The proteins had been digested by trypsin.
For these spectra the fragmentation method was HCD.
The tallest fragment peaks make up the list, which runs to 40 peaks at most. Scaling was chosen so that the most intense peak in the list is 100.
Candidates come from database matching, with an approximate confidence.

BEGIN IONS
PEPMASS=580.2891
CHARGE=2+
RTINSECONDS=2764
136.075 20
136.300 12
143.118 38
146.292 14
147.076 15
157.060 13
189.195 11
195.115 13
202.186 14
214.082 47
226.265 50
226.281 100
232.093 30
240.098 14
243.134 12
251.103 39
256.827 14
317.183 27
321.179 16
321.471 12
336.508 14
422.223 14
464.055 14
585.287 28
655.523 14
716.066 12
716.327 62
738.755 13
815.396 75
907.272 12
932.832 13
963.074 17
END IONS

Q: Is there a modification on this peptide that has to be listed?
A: No, none to report.

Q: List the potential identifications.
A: SSGIVMYTSSK, very high, 99%

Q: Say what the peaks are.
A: 136.075 -> imm Y | 147.076 -> a2 | 157.060 -> b2-H2O | 214.082 -> b3-H2O | 232.093 -> b3 | 321.179 -> y3 | 422.223 -> y4 | 585.287 -> y5 | 716.327 -> y6 | 815.396 -> y7

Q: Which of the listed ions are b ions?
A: b3.

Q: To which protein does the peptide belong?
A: DNA-directed RNA polymerase subunit beta N-terminal section (rpoB1, Q8HTL6, Chlamydomonas reinhardtii), residues 804 to 814.

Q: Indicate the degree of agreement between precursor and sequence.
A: Referenced to the computed m/z of 580.2868, the error is +3.9 ppm.

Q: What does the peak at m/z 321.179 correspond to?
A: That peak, m/z 321.179, is y3: the last 3 residues (SSK), charge 1+.